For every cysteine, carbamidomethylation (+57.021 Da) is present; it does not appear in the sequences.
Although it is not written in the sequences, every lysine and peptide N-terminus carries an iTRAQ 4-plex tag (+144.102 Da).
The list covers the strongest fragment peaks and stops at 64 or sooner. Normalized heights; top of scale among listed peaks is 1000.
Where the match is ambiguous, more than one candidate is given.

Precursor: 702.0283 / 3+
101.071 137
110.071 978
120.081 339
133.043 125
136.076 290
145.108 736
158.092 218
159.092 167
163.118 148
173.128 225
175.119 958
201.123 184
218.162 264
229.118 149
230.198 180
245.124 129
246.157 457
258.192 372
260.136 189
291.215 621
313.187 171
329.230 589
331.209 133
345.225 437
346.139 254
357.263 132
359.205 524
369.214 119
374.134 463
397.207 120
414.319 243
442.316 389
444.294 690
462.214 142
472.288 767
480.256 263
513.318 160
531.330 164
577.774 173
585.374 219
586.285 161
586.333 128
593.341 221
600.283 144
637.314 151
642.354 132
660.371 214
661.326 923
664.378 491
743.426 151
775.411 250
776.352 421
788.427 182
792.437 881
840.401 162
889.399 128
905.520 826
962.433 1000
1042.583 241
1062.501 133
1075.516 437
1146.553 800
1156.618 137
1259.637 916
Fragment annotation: 175.119 [y1 +R]; 480.256 [y4 +FAS]; 593.341 [y5 +I]; 664.378 [y6 +A]; 792.437 [y7 +Q]; 905.520 [y8 +L]; 1042.583 [y9 +H]; 1156.618 [y10 +N]; 246.157 [b1 +T]; 345.225 [b2 +V]; 444.294 [b3 +V]; 531.330 [b4 +S]; 660.371 [b5 +E]; 788.427 [b6 +Q]; 1062.501 [b8 +CN]; 600.283 [b9^2+ +H]; 158.092 [y1-17]; 245.124 [y2-17]; 775.411 [y7-17]; 513.318 [b4-18]; 642.354 [b5-18]; 218.162 [a1]; 313.187 [int LQA]; 101.071 [imm(Q)]; 110.071 [imm(H)]; 120.081 [imm(F)]; 133.043 [imm(C(cam))]; 145.108 [cleaved tag]
Peptide: TVVSEQCNHLQAIFASR (confidence 0.99)
Modified residues: only the fixed ones
Chemical formula: C87[13C]3H146N27[15N]O28S
Theoretical neutral mass: 2103.0653 Da
Share of listed intensity explained: 45%
Bonds covered: 14 of 16
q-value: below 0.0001
Protein's organism: Mus musculus

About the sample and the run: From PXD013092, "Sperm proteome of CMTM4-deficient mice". The biological source of the sample is Mus musculus. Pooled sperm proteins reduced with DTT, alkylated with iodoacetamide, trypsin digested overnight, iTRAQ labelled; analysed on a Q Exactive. Recorded for this sample: material: sperm; itraq mix: Cmtm4 knockout and wild type. Enzyme used for proteolysis: trypsin. The instrument used was Q Exactive.